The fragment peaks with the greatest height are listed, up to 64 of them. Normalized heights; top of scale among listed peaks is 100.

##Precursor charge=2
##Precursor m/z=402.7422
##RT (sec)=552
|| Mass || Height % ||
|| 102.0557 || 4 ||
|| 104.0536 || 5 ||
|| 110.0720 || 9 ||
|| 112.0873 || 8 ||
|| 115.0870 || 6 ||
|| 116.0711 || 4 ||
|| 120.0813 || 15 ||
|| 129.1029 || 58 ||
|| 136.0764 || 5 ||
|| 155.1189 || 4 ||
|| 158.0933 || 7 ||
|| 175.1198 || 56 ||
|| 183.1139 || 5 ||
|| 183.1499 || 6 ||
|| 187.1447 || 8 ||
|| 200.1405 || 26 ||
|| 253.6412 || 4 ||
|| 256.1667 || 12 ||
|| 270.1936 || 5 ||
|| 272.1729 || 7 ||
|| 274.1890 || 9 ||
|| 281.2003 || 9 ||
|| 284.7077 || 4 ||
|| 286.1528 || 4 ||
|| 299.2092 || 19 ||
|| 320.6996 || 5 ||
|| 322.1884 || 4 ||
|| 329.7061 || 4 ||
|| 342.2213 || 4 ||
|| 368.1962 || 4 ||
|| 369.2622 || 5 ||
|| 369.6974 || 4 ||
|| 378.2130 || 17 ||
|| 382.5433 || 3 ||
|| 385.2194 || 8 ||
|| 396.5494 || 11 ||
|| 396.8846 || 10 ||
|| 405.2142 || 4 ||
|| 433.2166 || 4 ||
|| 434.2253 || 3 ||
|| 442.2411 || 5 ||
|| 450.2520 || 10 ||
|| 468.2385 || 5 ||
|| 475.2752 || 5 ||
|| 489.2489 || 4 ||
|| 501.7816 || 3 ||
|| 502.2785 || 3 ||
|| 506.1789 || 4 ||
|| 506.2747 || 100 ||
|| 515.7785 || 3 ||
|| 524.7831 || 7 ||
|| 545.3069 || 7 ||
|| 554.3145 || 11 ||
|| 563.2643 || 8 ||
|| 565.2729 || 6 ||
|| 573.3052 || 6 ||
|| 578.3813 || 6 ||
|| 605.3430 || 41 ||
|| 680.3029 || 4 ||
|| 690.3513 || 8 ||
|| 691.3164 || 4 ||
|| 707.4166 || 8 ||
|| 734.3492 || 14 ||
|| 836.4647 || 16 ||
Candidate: AKVPFSR
Confidence: 90%
Precursor mass error: +5.6 ppm
Explained intensity: 44%
Backbone bonds with an ion: 4 of 6
Protein match: Predicted membrane protein (DUF2232) (DEACI_0414, A0A8S0XAH1)
Residues whose order the peaks leave open: A1-K2, P4-F5
Labelled peaks: 112.0873 imm(R-NH3), 120.0813 imm(F), 158.0933 y1-NH3, 175.1198 y1, 183.1139 b2-NH3, 200.1405 b2, 253.6412 y4++, 272.1729 b5++, 281.2003 b3-H2O, 299.2092 b3, 489.2489 y4-NH3, 506.2747 y4, 605.3430 y5

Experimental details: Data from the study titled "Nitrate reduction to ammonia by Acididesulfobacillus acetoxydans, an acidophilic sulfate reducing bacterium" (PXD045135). The biological material was derived from Acididesulfobacillus acetoxydans. Conditions of this sample: strain: DSM 29876; material: cells; medium: anoxic basal medium with glycerol and yeast extract; time: mid-exponential phase; treatment: nitrate as electron acceptor (20 mM nitrate). For digestion, trypsin was used. Spectra were recorded on Orbitrap Exploris 480 using HCD fragmentation.